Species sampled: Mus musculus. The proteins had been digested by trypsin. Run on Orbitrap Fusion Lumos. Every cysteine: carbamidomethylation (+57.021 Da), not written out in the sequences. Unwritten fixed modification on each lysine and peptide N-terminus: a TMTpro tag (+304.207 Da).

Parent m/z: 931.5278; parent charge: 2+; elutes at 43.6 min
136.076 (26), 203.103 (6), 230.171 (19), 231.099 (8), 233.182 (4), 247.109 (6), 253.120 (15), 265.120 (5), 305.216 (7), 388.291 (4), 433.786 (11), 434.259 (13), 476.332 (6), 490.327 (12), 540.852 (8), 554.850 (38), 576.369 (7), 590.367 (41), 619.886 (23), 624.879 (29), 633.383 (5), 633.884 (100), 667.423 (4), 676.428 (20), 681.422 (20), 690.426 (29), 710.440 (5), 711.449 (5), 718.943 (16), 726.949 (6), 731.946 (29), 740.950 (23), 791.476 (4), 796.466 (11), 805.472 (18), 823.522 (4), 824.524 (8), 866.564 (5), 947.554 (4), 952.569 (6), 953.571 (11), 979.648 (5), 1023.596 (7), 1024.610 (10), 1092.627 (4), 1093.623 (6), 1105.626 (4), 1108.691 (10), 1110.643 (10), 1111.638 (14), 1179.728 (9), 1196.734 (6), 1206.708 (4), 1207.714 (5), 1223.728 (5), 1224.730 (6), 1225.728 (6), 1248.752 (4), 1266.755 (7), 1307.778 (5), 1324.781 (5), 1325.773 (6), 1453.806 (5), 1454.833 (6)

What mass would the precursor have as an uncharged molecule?
1861.041 Da, from (m/z − 1.00728) × 2.

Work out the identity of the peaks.
* 633.88 = b6^2
* 590.37 = b5^2
* 624.88 = b6-H2O^2
* 690.43 = b7^2
* 731.95 = b8-H2O^2
* 136.08 = Y immonium
* 740.95 = b8^2
* 681.42 = b7-H2O^2
* 805.47 = b9^2
* 253.12 = y2
* 434.26 = b1
* 796.47 = b9-H2O^2
* 1108.69 = b4
* 1179.73 = b5
* 231.10 = int. TE
* 305.22 = intact tag
* 1266.76 = b6
* 203.10 = int. TE-CO
* 866.56 = b2
* 979.65 = b3
* 1248.75 = b6-H2O

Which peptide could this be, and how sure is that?
EKLEASITEYA [99%]

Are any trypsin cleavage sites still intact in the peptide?
1 left uncut: after K2.

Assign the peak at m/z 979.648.
m/z 979.648 corresponds to b3, i.e. the first 3 residues (EKL), charge 1+.